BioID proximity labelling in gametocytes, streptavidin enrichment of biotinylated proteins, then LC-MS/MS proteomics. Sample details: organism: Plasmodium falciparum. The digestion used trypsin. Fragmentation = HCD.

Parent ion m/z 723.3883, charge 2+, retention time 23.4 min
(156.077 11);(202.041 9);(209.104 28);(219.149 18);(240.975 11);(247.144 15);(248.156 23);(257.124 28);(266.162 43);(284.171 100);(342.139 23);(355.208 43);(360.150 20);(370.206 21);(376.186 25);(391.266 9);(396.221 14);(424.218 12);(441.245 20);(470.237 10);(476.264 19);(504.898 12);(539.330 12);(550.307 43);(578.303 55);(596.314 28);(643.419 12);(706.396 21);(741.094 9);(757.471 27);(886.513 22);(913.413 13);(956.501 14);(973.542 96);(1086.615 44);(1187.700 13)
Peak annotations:
643.419 y5
757.471 y6 +N
886.513 y7 +E
973.542 y8 +S
1086.615 y9 +L
360.150 b4
956.501 y8-NH3
342.139 b4-H2O
Top hit: SGNTLSENLNLRK
How sure: probable
Error: -0.9 ppm | Explained intensity: 28% | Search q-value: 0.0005 | Neutral mass: 1444.762 Da